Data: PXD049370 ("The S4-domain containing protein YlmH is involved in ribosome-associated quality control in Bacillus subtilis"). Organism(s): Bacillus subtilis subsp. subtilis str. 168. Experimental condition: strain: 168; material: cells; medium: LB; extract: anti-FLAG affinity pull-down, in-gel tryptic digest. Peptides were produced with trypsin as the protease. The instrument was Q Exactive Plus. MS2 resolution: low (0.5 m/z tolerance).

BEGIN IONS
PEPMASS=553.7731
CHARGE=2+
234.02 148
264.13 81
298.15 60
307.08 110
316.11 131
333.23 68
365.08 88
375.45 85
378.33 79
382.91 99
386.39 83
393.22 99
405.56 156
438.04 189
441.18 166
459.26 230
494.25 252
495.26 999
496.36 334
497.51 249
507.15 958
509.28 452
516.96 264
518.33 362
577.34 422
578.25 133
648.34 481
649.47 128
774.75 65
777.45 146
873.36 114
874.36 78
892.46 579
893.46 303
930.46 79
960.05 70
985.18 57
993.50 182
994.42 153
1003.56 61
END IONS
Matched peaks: 892.46 [y8] | 648.34 [y6] | 577.34 [y5] | 893.46 [y8 13C] | 459.26 [b4] | 993.50 [y9] | 441.18 [b4-H2O] | 777.45 [y7] | 578.25 [y5 13C] | 649.47 [y6 13C] | 873.36 [b8] | 333.23 [y3]
Rank 1: LTDEAPM[Oxidation]VSK (confidence 0.99)
PTMs: oxidation on M7 | Mass error: -0.8 ppm | Matched intensity: 34% | Bond coverage: 7 of 9 | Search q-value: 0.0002 | Source protein: DEAD-box ATP-dependent RNA helicase CshA (cshA, P96614) | Location: 434-443 | Protein's organism: Bacillus subtilis | Residues whose order the peaks leave open: P6-M7, S9-K10